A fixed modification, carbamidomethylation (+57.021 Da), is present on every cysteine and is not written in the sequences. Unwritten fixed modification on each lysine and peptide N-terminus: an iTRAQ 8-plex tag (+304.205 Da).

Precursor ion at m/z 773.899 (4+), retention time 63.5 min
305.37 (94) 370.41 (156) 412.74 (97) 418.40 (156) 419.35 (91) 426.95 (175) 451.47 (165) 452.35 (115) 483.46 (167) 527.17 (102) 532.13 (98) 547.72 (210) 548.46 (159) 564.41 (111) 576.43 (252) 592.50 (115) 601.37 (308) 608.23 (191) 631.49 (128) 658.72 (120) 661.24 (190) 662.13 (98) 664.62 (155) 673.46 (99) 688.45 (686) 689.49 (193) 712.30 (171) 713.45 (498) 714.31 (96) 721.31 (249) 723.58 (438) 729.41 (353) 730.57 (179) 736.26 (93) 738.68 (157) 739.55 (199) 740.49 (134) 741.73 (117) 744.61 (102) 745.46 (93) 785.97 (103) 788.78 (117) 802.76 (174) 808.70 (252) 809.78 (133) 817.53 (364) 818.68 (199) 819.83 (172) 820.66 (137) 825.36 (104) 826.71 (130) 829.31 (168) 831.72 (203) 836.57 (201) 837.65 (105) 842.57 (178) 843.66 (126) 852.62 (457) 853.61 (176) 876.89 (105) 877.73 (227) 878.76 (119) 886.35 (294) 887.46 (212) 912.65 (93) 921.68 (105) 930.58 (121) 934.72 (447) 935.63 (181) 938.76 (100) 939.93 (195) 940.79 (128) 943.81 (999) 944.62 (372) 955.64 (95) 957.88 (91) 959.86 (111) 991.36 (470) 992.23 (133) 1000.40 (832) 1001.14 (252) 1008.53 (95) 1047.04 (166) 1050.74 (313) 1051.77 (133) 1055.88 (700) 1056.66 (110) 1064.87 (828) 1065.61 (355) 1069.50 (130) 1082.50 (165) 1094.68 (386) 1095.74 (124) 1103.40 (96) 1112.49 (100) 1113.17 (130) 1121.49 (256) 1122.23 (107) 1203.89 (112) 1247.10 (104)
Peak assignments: 601.37 -> y5+, 688.45 -> y6+, 817.53 -> y7+, 930.58 -> y8+, 943.81 -> y16++, 1000.40 -> y17++, 1064.87 -> y18++, 418.40 -> b1+, 576.43 -> b3+, 739.55 -> b4+, 852.62 -> b5+, 1094.68 -> b7+, 1008.53 -> b15++, 548.46 -> a3+, 689.49 -> y6+ M+1, 818.68 -> y7+ M+1, 853.61 -> b5+ M+1, 1095.74 -> b7+ M+1
Rank 1: ITGM(diox)LLEIDNSELLHM(ox)LESPESLR
Chance of being right: 85%
Not ruled out: none of these (15%)
Calculated mass: 3091.5724 Da; Share of listed intensity explained: 31%; Cleavages seen: 12 of 23; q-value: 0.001; Precursor neutral mass: 3091.567 Da

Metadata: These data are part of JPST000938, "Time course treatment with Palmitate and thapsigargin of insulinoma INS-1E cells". The sample was prepared from Rattus rattus. Sample details: material: INS-1E insulinoma cells; strain: INS-1E. The protease here was trypsin. Instrument used: LTQ Orbitrap Velos. Fragmentation used: CID. The fragment scans are low resolution (about ±0.5 m/z).